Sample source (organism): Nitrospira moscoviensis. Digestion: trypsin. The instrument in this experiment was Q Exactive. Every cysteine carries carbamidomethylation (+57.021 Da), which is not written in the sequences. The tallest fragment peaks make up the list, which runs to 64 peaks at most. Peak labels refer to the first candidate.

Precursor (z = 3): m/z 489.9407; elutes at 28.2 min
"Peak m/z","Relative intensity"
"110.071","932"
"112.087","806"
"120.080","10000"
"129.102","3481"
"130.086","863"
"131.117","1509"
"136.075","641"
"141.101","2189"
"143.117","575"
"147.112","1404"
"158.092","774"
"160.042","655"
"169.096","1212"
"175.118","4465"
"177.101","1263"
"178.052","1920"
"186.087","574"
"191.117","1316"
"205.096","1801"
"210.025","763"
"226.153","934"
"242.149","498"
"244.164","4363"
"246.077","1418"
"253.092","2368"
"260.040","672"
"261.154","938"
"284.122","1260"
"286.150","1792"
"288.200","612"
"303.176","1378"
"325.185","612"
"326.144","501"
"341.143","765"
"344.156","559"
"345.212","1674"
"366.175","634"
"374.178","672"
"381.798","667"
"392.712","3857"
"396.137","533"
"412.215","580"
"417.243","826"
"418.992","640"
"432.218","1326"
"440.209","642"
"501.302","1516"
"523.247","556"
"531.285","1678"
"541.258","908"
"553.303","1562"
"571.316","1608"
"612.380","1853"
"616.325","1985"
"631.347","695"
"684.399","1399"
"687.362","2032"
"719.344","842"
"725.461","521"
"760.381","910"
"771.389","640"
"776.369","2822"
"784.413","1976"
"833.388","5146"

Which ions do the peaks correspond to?
m/z 147.112: y1+ +K
m/z 244.164: y2+ +P
m/z 345.212: y3+ +T
m/z 501.302: y5+ +GV
m/z 616.325: y6+ +D
m/z 687.362: y7+ +A
m/z 784.413: y8+ +P
m/z 392.712: y8++
m/z 571.316: b6+
m/z 684.399: b7+ +L
m/z 129.102: y1-H2O+
m/z 130.086: y1-NH3+
m/z 226.153: y2-H2O+
m/z 242.149: y5-H2O++
m/z 325.185: b3-NH3+
m/z 553.303: b6-H2O+
m/z 284.122: PAD internal
m/z 341.143: PADG internal
m/z 344.156: NAAS internal
m/z 440.209: PADGV internal
m/z 541.258: PADGVT internal

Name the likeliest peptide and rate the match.
KVNAASLPADGVTPK - 99%
Another precursor seems to contribute: FGGGMVEGAR (2+, m/z 490.73): y1+ 175.118, b2+ 205.096, y3+ 303.176, y4+ 432.218, y5+ 531.285, y7+ 719.344, y8+ 776.369, y9+ 833.388